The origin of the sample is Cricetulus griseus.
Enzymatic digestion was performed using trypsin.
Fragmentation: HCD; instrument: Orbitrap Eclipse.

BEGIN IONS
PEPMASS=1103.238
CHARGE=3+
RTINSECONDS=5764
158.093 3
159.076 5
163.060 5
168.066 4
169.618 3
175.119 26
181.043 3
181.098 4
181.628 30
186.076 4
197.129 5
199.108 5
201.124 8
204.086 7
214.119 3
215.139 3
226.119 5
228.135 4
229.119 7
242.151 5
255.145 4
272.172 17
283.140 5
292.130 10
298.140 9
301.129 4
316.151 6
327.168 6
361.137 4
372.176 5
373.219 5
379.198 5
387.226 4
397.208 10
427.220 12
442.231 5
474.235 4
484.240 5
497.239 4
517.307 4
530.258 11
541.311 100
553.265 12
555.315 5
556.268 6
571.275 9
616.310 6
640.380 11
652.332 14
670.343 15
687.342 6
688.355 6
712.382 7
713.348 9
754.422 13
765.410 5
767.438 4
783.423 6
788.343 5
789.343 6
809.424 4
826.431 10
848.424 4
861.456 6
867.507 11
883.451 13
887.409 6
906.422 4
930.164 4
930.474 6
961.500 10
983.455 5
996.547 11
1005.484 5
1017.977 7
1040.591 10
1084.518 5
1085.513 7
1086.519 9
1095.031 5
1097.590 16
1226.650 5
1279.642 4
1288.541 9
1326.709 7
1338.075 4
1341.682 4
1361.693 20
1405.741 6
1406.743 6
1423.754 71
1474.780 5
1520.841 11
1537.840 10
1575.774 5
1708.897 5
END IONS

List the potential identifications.
EVSVSSVIEEPTLDSAQLPTQTELNVPATPR [high, 99%]

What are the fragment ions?
541.311 (y5), 1423.754 (y13), 175.119 (y1), 272.172 (y2), 1097.590 (y10), 670.343 (b7-H2O), 754.422 (y7), 427.220 (int(PTLD)), 640.380 (y6), 996.547 (y9), 867.507 (y8), 397.208 (b4-H2O), 298.140 (b3-H2O), 571.275 (b6-H2O), 201.124 (a2), 229.119 (b2), 1326.709 (y12), 712.382 (y13^2), 316.151 (b3), 1406.743 (y13-NH3), 327.168 (int(PTQ)), 1405.741 (y13-H2O), 930.474 (b9), 688.355 (b7), 783.423 (b8-H2O), 242.151 (int(QL)), 484.240 (b5-H2O), 373.219 (y3), 159.076 (int(SA)), 199.108 (int(PT)), 372.176 (int(IEE)), 197.129 (int(VP)), 387.226 (int(SSVI)), 255.145 (y2-NH3), 181.098 (int(PT-H2O)), 228.135 (int(LN)), 214.119 (y4-NH3^2), 215.139 (int(TL)), 158.093 (y1-NH3)

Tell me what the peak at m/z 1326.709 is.
Identity of m/z 1326.709: y12 - the last 12 residues (TQTELNVPATPR), charge 1+.

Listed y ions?
y1, y2, y3, y5, y6, y7, y8, y9, y10, y12 and y13.

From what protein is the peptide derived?
AT hook containing transcription factor 1 (Ahctf1, A0A8C2MCJ9), residues 1925 to 1955 (other genes whose proteins hold it: 1).

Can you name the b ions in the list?
b2, b3, b7 and b9.